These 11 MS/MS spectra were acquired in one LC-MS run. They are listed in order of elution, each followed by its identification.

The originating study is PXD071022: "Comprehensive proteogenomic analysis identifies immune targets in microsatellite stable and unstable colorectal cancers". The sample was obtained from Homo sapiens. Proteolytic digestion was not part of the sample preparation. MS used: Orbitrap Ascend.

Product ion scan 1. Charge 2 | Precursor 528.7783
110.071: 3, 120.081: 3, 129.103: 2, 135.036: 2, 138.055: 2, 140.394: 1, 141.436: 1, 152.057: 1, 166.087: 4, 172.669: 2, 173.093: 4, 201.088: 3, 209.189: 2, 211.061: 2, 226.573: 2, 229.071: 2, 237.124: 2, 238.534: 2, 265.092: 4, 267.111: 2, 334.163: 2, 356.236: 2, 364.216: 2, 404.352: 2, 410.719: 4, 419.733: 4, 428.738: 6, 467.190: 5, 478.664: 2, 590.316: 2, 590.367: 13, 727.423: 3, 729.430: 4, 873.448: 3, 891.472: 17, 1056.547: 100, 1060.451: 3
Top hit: AEEHPKKAF
Match confidence: 99%
Other possibilities: none found
Precursor error: +1.9 ppm | Cleavages seen: 5 of 8 | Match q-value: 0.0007 | Protein: Synergin gamma (SYNRG, Q9UMZ2) | Position in protein: 1265-1273 | Residues whose order the peaks leave open: A1-E2, P5-K7
Fragment matches: parent = 1056.547, b8 = 891.472, y5 = 590.367, y7++ = 428.738, b4 = 467.190, a2 = 173.093, y1 = 166.087, b7++ = 410.719, y7-H2O++ = 419.733, imm(H) = 110.071, y6 = 727.423, imm(F) = 120.081, b2 = 201.088, y6++ = 364.216, y2 = 237.124

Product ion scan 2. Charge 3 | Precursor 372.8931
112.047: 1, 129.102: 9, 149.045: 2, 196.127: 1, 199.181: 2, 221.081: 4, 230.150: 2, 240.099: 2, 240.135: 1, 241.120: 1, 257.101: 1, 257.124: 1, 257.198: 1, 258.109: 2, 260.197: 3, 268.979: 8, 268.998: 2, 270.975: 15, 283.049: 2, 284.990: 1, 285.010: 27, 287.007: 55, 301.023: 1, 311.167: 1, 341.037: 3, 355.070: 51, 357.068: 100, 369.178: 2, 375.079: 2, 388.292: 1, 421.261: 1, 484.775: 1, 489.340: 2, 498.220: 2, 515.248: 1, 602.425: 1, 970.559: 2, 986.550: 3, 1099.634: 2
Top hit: KEQELTKKL
Match confidence: 90%
Other possibilities: none found
Precursor error: +2.2 ppm | Cleavages seen: 4 of 8 | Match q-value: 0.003 | Protein: Golgin subfamily A member 4 (GOLGA4, Q13439) | Position in protein: 492-500 | Residues whose order the peaks leave open: K1-E4, K8-L9
Fragment matches: y2 = 260.197, b4-NH3 = 498.220, a2 = 230.150, y8-H2O = 970.559, y4 = 489.340, b3-NH3 = 369.178, b2-H2O = 240.135, y7-H2O++ = 421.261, y3 = 388.292, b2-NH3 = 241.120, b8-NH3++ = 484.775, y5 = 602.425, b4 = 515.248

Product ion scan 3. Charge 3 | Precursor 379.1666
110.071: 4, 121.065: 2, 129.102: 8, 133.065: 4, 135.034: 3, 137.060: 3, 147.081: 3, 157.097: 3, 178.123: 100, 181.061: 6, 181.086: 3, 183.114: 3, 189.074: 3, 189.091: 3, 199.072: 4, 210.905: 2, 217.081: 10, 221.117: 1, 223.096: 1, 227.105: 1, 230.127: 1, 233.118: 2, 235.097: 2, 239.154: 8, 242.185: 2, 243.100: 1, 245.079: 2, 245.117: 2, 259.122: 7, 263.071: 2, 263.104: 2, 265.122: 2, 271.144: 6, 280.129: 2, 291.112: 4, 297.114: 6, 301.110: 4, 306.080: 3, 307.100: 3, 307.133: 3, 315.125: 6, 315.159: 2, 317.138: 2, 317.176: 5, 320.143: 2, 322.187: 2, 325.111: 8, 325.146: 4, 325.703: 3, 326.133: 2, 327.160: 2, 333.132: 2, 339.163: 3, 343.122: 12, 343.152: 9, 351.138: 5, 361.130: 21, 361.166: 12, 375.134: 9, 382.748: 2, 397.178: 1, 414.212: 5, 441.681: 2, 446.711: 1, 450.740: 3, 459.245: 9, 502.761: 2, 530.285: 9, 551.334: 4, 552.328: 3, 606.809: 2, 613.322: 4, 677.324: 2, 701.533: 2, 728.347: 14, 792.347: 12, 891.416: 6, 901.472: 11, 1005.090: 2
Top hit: DEVDM(ox)AHRF
Match confidence: 90%
Other possibilities: none found
Precursor error: +1.4 ppm | Cleavages seen: 6 of 8 | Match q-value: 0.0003 | Protein: ADP-ribosylhydrolase ARH3 (ADPRS, Q9NX46) | Position in protein: 96-104 | Residues whose order the peaks leave open: D1-E2, R8-F9
Fragment matches: y6-CH4SO = 728.347, y6 = 792.347, a2 = 217.081, y4 = 530.285, y3 = 459.245, y7 = 891.416, y5-CH4SO = 613.322, imm(H) = 110.071, y5++ = 339.163, b2 = 245.079, y2 = 322.187, b3-H2O = 326.133, y5 = 677.324, y3++ = 230.127

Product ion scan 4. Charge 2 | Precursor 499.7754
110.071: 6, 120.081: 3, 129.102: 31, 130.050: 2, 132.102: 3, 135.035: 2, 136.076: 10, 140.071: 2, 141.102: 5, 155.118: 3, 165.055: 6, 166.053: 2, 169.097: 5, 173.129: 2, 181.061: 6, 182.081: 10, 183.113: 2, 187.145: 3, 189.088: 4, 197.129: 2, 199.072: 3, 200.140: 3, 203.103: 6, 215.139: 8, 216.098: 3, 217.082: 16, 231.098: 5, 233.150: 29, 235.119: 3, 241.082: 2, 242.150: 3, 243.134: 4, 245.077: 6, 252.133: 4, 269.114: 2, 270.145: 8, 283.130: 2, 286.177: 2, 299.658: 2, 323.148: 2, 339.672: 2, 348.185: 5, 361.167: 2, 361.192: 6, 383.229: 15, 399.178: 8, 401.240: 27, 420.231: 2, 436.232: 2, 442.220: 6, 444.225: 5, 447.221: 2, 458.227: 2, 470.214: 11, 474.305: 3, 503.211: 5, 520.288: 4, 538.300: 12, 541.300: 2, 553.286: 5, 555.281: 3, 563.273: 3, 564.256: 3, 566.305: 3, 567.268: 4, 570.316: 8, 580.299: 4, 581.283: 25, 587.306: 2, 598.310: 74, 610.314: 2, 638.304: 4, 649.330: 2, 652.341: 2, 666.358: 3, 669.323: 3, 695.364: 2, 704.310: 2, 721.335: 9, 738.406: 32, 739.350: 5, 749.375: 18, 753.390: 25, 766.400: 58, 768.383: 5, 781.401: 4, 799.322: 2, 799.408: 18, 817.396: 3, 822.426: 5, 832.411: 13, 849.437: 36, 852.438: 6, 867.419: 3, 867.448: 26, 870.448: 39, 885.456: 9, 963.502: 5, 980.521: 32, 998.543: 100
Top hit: KAFNHPATL
Match confidence: 99%
Other possibilities: none found
Precursor error: +1.7 ppm | Cleavages seen: 8 of 8 | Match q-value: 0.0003 | Residues whose order the peaks leave open: none
Fragment matches: parent = 998.543, b5 = 598.310, b7 = 766.400, y8 = 870.448, b8-H2O = 849.437, a7 = 738.406, y2 = 233.150, y4 = 401.240, b8 = 867.448, b5-NH3 = 581.283, b7-NH3 = 749.375, y7 = 799.408, y4-H2O = 383.229, y5 = 538.300, int(AFNH) = 470.214, a5 = 570.316, int(PAT) = 270.145, int(FNH) = 399.178, y2-H2O = 215.139, y8-H2O = 852.438, imm(H) = 110.071, int(PA-CO) = 141.102, b6++ = 348.185, int(PA) = 169.097, b4-NH3 = 444.225, int(PAT-H2O) = 252.133, b5-H2O = 580.299, y7-H2O = 781.401, y5-H2O = 520.288, y1 = 132.102, b2 = 200.140, imm(F) = 120.081, int(HP) = 235.119, y3-H2O = 286.177, y6 = 652.341, b5++ = 299.658, b2-NH3 = 183.113, b6-NH3++ = 339.672, b6 = 695.364

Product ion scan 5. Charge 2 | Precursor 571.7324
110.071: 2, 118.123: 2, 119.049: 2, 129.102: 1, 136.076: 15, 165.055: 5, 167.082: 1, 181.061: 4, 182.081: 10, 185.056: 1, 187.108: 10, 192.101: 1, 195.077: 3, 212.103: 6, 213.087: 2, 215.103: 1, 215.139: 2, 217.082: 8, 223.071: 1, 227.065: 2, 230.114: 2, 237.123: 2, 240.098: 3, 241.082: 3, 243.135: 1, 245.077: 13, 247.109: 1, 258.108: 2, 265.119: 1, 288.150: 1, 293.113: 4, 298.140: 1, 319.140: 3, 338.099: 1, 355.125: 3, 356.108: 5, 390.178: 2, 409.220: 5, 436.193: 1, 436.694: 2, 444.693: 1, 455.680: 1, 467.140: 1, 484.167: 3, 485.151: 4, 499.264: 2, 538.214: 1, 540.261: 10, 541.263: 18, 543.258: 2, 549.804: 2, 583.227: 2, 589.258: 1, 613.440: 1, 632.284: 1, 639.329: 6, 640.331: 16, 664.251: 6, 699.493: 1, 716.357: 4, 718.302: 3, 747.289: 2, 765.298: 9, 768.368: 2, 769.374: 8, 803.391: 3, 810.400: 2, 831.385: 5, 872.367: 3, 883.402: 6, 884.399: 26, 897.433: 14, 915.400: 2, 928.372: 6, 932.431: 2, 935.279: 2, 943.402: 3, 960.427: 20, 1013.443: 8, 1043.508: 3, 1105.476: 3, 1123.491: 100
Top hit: DVYTGNCAHY
Match confidence: 90%
Other possibilities: none found
Precursor error: +0.3 ppm | Cleavages seen: 6 of 9 | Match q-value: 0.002 | Protein: Angiopoietin-related protein 2 (ANGPTL2, Q9UKU9) | Position in protein: 424-433 | Residues whose order the peaks leave open: D1-V2, G5-C7
Fragment matches: imm(Y) = 136.076, y1 = 182.081, a2 = 187.108, y7 = 765.298, y6 = 664.251, y2 = 319.140, y7-H2O = 747.289, y3 = 390.178, imm(H) = 110.071, y8-H2O++ = 455.680, b2 = 215.103
Likely also present: QEDEVMRAY (2+), giving b2 = 258.108, y3 = 409.220, y4 = 540.261, y5 = 639.329, y6 = 768.368, y7 = 883.402

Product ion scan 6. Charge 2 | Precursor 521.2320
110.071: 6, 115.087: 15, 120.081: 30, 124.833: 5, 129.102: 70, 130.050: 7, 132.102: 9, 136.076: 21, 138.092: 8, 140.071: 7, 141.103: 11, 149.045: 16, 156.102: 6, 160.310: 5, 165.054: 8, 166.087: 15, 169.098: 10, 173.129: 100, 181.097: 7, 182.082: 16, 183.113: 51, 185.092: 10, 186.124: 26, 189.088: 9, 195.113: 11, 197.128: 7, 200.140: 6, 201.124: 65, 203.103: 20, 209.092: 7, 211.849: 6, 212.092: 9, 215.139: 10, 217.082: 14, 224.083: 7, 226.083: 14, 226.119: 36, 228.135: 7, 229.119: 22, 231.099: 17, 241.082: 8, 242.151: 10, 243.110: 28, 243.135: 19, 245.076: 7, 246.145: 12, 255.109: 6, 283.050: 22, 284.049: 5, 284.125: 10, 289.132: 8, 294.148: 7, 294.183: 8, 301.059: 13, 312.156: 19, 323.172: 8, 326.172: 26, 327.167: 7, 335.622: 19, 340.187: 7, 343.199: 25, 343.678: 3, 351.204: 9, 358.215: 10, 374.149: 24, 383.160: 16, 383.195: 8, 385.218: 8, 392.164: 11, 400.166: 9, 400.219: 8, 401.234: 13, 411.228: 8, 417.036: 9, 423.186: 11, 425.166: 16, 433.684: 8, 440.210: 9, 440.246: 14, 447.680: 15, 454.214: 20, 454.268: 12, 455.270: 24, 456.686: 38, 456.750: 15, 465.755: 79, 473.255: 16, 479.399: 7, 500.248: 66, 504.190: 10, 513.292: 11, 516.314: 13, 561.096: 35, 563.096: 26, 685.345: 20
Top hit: EVTEECGKF
Match confidence: 90%
Other possibilities: none found
Precursor error: +0.9 ppm | Cleavages seen: 5 of 8 | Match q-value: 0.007 | Protein: Poly(U)-binding-splicing factor PUF60 (PUF60, Q9UHX1) | Position in protein: 482-490 | Residues whose order the peaks leave open: E1-V2, T3-E5
Fragment matches: a2 = 201.124, imm(F) = 120.081, b2 = 229.119, y4 = 454.214, b3-H2O = 312.156, y1 = 166.087, y3 = 351.204, y2 = 294.183

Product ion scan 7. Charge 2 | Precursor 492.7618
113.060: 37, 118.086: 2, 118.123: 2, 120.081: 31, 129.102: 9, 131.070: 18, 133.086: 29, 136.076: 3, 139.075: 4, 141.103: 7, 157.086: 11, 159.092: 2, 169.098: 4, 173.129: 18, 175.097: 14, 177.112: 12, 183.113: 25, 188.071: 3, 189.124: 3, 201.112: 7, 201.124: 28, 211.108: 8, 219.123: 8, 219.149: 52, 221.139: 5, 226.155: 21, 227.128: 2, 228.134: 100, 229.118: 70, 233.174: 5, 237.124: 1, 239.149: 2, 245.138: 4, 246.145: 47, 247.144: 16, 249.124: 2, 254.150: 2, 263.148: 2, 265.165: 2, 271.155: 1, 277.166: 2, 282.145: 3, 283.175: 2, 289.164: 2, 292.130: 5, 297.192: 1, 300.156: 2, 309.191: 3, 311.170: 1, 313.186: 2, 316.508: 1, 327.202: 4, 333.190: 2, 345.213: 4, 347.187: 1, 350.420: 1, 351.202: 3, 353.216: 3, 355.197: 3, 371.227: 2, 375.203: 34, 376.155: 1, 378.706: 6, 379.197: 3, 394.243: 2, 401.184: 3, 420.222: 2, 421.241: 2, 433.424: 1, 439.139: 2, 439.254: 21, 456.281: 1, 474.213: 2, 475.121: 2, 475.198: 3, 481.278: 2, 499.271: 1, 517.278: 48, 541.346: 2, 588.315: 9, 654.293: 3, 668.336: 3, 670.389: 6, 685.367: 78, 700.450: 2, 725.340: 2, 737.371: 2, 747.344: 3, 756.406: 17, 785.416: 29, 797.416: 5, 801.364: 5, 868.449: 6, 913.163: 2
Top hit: EVAPAPKSW
Match confidence: 99%
Other possibilities: none found
Precursor error: +1.4 ppm | Cleavages seen: 6 of 8 | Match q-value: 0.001 | Protein: Protein PRRC2C (PRRC2C, Q9Y520) | Position in protein: 113-121 | Residues whose order the peaks leave open: E1-V2, S8-W9
Fragment matches: y6 = 685.367, b2 = 229.118, y4 = 517.278, a2 = 201.124, y7 = 756.406, y5 = 588.315, b2-H2O = 211.108, y7++ = 378.706, y2 = 292.130, b4-H2O = 379.197, b3-H2O = 282.145, y6-NH3 = 668.336, imm(W) = 159.092, int(PAPK) = 394.243, int(PKS) = 313.186, b3 = 300.156, int(PAPKS) = 481.278, y3 = 420.222, y4-H2O = 499.271, int(APK) = 297.192

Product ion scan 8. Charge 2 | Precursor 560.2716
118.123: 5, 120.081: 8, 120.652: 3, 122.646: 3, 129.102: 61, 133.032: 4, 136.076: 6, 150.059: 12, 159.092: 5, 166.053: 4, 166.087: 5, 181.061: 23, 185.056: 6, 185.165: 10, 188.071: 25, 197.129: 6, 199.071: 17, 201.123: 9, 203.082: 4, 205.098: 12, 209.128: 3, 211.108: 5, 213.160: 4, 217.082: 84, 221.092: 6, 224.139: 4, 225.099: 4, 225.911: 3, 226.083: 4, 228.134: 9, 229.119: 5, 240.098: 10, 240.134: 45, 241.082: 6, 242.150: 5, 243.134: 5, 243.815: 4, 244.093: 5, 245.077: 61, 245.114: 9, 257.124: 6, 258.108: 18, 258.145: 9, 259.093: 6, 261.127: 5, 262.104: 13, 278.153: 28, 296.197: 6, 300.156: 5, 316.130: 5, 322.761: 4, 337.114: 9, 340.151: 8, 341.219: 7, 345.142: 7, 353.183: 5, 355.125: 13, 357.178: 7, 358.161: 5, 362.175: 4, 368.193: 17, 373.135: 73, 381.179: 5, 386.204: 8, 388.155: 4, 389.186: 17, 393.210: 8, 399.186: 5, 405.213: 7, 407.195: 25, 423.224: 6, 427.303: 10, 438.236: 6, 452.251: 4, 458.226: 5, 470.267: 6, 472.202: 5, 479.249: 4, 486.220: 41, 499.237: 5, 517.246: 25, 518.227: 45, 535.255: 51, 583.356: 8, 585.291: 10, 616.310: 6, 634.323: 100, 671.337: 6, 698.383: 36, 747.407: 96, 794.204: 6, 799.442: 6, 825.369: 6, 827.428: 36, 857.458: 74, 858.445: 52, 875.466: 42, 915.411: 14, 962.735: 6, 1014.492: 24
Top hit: DEQLVQEKM
Match confidence: 99%
Other possibilities: none found
Precursor error: +0.8 ppm | Cleavages seen: 7 of 8 | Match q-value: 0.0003 | Protein: NFX1-type zinc finger-containing protein 1 (ZNFX1, Q9P2E3) | Position in protein: 1805-1813 | Residues whose order the peaks leave open: D1-E2
Fragment matches: y5 = 634.323, y6 = 747.407, a2 = 217.082, y7-H2O = 857.458, b3 = 373.135, b2 = 245.077, y7-NH3 = 858.445, y4 = 535.255, y4-NH3 = 518.227, int(EK-H2O) = 240.134, y7 = 875.466, b4 = 486.220, y2 = 278.153, y3 = 407.195, y4-H2O = 517.246, int(EQ) = 258.108, int(QEK-H2O) = 368.193, y3-H2O = 389.186, b3-H2O = 355.125, y1 = 150.059, b5 = 585.291, int(LV-CO) = 185.165, int(EQ-H2O) = 240.098, int(EK) = 258.145, int(VQ) = 228.134, int(QEK) = 386.204, int(VQE) = 357.178, a3 = 345.142, int(QLV) = 341.219, y5-H2O = 616.310, y7++ = 438.236, b7-NH3 = 825.369, y2-NH3 = 261.127, int(QL) = 242.150, a4 = 458.226, int(LV) = 213.160

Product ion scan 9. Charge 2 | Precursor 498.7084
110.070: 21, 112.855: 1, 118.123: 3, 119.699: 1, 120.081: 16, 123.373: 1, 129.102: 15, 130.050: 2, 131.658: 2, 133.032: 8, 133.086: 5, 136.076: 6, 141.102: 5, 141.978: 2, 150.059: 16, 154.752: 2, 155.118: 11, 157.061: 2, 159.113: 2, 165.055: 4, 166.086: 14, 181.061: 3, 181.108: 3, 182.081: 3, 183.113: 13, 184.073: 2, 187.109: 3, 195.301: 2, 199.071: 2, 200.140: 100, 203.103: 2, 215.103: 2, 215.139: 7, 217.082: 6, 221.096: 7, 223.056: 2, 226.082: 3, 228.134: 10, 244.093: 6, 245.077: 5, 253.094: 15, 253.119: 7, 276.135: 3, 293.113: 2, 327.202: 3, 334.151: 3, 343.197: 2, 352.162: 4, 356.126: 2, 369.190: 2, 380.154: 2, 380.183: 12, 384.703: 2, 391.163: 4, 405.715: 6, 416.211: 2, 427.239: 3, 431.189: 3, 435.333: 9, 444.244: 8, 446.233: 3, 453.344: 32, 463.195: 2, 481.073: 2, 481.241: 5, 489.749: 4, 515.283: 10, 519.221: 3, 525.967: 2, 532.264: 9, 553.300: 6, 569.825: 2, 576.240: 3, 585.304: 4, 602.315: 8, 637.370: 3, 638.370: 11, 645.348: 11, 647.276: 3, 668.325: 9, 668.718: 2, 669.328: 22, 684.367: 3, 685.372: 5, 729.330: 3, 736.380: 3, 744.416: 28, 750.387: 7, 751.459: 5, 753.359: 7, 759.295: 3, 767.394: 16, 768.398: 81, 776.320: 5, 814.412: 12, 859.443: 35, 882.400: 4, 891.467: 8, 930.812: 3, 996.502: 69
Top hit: NEFQGAEAM
Match confidence: 90%
Other possibilities: none found
Precursor error: +0.4 ppm | Cleavages seen: 7 of 8 | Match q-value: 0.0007 | Protein: Choline kinase alpha (CHKA, P35790) | Position in protein: 169-177 | Residues whose order the peaks leave open: N1-E2
Fragment matches: y1 = 150.059, imm(F) = 120.081, y2 = 221.096, b2 = 244.093, b7 = 776.320, b3 = 391.163, b5 = 576.240, b7-NH3 = 759.295, b6 = 647.276, b2-H2O = 226.082, b4 = 519.221

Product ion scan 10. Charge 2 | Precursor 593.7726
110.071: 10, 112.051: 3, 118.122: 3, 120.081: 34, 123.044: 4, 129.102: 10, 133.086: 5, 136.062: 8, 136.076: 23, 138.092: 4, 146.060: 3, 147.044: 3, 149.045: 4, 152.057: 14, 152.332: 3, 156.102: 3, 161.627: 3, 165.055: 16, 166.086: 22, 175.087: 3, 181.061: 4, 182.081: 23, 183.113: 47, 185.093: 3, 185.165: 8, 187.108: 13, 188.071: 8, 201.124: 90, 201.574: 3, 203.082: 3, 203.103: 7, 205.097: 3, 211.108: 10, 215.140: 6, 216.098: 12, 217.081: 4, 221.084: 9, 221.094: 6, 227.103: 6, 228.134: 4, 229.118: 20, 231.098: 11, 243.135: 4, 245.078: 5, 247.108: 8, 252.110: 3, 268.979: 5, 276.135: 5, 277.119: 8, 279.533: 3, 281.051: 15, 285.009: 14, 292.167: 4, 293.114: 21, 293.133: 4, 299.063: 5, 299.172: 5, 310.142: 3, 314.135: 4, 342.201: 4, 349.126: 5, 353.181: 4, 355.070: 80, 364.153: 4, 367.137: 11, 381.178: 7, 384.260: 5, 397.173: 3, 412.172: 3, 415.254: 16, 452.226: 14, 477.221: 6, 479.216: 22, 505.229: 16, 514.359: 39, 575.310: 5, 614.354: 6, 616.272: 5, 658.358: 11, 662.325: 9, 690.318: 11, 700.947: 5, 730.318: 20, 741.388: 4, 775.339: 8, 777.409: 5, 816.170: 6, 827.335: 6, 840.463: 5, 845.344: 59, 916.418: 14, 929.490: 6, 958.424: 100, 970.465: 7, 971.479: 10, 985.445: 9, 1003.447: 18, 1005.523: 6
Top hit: EVLDNHPESF
Match confidence: 99%
Other possibilities: none found
Precursor error: +0.4 ppm | Cleavages seen: 6 of 9 | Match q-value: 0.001 | Protein: Leucine-rich repeat serine/threonine-protein kinase 2 (LRRK2, Q5S007) | Position in protein: 1753-1762 | Residues whose order the peaks leave open: E1-V2, P7-S9
Fragment matches: y8 = 958.424, a2 = 201.124, y7 = 845.344, imm(F) = 120.081, y1 = 166.086, y4 = 479.216, b2 = 229.118, y6 = 730.318, b9-H2O = 1003.447, b8-H2O = 916.418, int(DNH) = 367.137, b6-H2O = 690.318, imm(H) = 110.071, b2-H2O = 211.108, y7-H2O = 827.335, y5 = 616.272, y3-H2O = 364.153, int(PES) = 314.135, b3 = 342.201

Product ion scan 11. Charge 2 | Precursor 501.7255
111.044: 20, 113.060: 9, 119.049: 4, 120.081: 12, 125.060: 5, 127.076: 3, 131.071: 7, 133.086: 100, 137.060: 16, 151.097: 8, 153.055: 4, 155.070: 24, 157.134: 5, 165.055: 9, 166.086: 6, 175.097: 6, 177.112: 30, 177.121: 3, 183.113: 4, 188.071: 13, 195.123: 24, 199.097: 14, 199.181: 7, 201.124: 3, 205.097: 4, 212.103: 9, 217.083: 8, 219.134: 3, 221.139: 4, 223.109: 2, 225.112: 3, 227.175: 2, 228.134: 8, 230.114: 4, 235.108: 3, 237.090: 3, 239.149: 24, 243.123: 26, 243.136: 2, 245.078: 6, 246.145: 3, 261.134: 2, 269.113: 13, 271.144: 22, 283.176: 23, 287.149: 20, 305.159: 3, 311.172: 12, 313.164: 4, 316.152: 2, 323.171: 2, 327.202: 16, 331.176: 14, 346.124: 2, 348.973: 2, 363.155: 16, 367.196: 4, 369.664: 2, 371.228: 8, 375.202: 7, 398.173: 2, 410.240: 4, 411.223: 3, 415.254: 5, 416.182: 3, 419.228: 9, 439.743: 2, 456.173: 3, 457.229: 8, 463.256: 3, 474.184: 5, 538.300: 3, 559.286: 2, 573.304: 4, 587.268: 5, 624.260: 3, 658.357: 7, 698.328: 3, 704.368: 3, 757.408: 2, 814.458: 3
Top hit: DETQIFSY
Match confidence: 90%
Other possibilities: none found
Precursor error: +2.2 ppm | Cleavages seen: 5 of 7 | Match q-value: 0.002 | Protein: MKI67 FHA domain-interacting nucleolar phosphoprotein (NIFK, Q9BYG3) | Position in protein: 57-64 | Residues whose order the peaks leave open: D1-E2, S7-Y8
Fragment matches: y2 = 269.113, imm(F) = 120.081, a2 = 217.083, b2 = 245.078, b5 = 587.268, b4 = 474.184, b4-H2O = 456.173, y3 = 416.182, b3 = 346.124, y3-H2O = 398.173